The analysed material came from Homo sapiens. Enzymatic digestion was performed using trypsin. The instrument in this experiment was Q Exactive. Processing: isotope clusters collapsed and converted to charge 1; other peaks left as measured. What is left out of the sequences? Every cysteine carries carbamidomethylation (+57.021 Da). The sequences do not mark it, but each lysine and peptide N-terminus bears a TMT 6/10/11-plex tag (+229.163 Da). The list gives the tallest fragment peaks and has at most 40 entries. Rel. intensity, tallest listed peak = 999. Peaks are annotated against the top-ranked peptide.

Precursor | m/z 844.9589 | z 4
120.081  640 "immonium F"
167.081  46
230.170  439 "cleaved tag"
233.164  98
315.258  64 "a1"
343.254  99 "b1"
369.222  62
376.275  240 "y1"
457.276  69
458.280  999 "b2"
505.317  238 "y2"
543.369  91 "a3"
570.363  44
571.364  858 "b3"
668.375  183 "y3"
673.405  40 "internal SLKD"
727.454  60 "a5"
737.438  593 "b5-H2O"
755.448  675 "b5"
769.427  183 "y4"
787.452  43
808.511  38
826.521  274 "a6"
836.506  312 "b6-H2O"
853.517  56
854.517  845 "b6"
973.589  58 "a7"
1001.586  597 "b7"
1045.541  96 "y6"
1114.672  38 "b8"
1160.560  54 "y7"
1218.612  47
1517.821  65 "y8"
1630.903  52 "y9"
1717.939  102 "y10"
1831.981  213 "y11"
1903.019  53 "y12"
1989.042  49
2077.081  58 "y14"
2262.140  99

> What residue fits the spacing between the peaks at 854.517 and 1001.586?
Difference 147.069, in line with phenylalanine (F) (residue mass 147.068).

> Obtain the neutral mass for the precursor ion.
3375.806 Da; that is (m/z − 1.00728) times 4.

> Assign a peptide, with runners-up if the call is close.
1) IDIPSVFIGESSANSLKDEFTYEK (almost certain, 99%)

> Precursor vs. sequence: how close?
Calculated m/z 844.9587 implies an error of +0.2 ppm.